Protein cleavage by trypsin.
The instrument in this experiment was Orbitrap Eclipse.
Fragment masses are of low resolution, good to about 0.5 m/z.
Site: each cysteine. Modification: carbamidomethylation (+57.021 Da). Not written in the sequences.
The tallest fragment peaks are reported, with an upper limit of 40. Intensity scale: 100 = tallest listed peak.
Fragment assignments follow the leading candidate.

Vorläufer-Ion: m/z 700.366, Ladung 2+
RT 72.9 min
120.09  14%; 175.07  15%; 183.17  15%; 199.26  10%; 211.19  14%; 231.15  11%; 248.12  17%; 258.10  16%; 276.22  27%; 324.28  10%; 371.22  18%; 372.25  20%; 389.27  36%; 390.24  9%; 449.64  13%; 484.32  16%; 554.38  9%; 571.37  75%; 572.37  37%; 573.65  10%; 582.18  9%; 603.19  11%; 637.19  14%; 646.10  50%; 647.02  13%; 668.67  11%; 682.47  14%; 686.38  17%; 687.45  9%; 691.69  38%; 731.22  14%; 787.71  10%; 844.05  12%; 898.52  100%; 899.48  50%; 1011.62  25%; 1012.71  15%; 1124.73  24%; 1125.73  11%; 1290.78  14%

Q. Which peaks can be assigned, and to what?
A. 175.07 -> y1 +R | 571.37 -> y5 | 686.38 -> y6 +D | 898.52 -> y8 +PD | 1011.62 -> y9 +L | 1124.73 -> y10 +I | 276.22 -> b2 +QF | 389.27 -> b3 +I | 554.38 -> y5-NH3 | 258.10 -> b2-H2O | 371.22 -> b3-H2O | 372.25 -> b3-NH3 | 484.32 -> b4-H2O | 248.12 -> a2 | 691.69 -> precursor-H2O²⁺ | 120.09 -> immonium F | 390.24 -> b3 iso1 | 572.37 -> y5 iso1 | 687.45 -> y6 iso1 | 899.48 -> y8 iso1 | 1012.71 -> y9 iso1 | 1125.73 -> y10 iso1

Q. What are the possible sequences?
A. QFILPDDPEIGR
Estimated probability: 0.99

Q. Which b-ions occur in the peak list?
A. b2 and b3.